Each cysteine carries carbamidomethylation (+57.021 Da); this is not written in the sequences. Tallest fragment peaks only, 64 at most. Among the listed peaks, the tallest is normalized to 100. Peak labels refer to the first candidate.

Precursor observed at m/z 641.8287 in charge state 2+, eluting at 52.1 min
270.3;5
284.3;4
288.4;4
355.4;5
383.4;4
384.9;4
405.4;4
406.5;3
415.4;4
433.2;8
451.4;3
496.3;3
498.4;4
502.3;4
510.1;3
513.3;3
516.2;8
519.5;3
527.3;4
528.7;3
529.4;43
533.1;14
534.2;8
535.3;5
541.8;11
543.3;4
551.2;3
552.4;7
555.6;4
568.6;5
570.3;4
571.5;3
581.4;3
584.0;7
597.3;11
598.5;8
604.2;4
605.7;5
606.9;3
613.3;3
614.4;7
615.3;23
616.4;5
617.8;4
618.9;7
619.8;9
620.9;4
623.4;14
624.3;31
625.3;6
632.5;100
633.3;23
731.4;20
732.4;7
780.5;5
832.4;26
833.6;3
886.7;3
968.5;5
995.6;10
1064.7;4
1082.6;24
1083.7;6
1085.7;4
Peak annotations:
y6	632.5
y7	731.4
y8	832.4
y9	995.6
y10	1082.6
y10++	541.8
b4	451.4
b5	552.4
y6-H2O	614.4
y6-NH3	615.3
y10-H2O++	533.1
b3-H2O	270.3
b4-H2O	433.2
a6	623.4
y6-NH3 13C	616.4
y7 13C	732.4
y8 13C	833.6
y10 13C	1083.7
Best hit: SLSYTVPEGTTK
Conf.: high
Modified residues: none; Molecular formula: C56H91N13O21; Matched intensity: 50%; Backbone bonds with an ion: 5 of 11; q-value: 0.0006; Species: Myxococcus xanthus; Cleavage: one end was not made by the enzyme

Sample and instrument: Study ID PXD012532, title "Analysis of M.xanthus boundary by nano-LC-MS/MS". The analysed material came from Myxococcus xanthus DK 1622. Experimental condition: strain: DK1622; material: colony cells from interaction zone; medium: CTT agar (1.5%); pairing: wild type with wild type (non-boundary); genotype: wild type. The digest was prepared with trypsin. The instrument was LTQ Orbitrap Velos, and the fragmentation method was CID. MS2 resolution: low (0.5 m/z tolerance).